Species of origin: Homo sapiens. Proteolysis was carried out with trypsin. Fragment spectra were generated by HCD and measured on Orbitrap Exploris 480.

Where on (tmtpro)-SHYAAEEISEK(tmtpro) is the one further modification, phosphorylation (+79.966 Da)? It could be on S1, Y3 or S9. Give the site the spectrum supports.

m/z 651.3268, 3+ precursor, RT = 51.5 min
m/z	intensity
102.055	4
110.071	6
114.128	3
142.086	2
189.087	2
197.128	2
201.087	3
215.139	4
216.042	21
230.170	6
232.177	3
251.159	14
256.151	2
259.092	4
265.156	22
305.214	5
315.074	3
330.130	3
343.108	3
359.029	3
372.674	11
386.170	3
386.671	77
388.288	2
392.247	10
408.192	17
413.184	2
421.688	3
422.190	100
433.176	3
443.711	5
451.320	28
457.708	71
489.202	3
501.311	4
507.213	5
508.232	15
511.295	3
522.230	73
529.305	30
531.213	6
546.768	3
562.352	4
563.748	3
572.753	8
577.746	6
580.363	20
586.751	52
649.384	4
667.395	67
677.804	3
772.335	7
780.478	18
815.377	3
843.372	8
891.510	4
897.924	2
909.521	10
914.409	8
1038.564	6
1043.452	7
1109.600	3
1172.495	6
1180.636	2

The answer is Y3, corresponding to (tmtpro)-SHY(ph)AAEEISEK(tmtpro). b2²⁺ at 265.156, b1 at 392.247 and b2 at 529.305 can be explained by Y3 but not by S1. The observation of b3²⁺ at 386.671, b4²⁺ at 422.190 and b6²⁺ at 522.230 is consistent with Y3 and inconsistent with S9.

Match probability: 0.99
Peak annotations:
* 102.055 = imm E
* 110.071 = imm H
* 201.087 = internal AE
* 216.042 = imm Y(ph)
* 256.151 = b2-H2O²⁺
* 259.092 = internal EE
* 265.156 = b2²⁺
* 305.214 = cleaved tag
* 315.074 = internal Y(ph)A
* 330.130 = internal AEE
* 386.671 = b3²⁺
* 392.247 = b1
* 413.184 = b4-H2O²⁺
* 422.190 = b4²⁺
* 451.320 = y1
* 457.708 = b5²⁺
* 501.311 = a2
* 511.295 = b2-H2O
* 522.230 = b6²⁺
* 529.305 = b2
* 562.352 = y2-H2O
* 577.746 = b7-H2O²⁺
* 580.363 = y2
* 586.751 = b7²⁺
* 649.384 = y3-H2O
* 667.395 = y3
* 677.804 = b9-H2O²⁺
* 772.335 = b3
* 780.478 = y4
* 815.377 = a4
* 843.372 = b4
* 891.510 = y5-H2O
* 909.521 = y5
* 914.409 = b5
* 1038.564 = y6
* 1043.452 = b6
* 1109.600 = y7
* 1172.495 = b7
* 1180.636 = y8